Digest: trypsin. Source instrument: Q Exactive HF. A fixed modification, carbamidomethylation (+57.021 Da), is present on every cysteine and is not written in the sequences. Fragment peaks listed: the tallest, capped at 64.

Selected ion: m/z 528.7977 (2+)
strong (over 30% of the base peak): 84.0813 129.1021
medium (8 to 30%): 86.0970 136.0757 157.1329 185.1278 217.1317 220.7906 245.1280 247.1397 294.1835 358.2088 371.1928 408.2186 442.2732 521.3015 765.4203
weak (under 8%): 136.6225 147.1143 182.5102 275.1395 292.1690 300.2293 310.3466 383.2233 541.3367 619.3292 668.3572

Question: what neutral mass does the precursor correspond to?
1055.581 Da, which is the difference m/z − 1.00728 multiplied by 2.

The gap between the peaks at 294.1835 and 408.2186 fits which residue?
Delta = 114.0351; match: asparagine (N) (residue mass 114.0429).

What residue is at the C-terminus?
K, that is, lysine.

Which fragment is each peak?
  147.1143 y1
  294.1835 y2
  408.2186 y3
  521.3015 y4
  765.4203 y6
  383.2233 y6 2+
  292.1690 b2
  129.1021 y1-H2O
  275.1395 b2-NH3
  619.3292 internal PFINF
  84.0813 K-NH3 immonium
  86.0970 L/I immonium
  136.0757 Y immonium

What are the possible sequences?
KYPFINFK
ID confidence: firm, 99%

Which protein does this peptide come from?
ABC transporter, ATP-binding protein (SPD_2057, A0A0H2ZME2, Streptococcus pneumoniae), residues 303 to 310.

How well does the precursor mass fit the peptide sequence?
theoretical_mz=528.7975; error=+0.4 ppm.

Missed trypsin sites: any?
1; cleavage was missed after K1.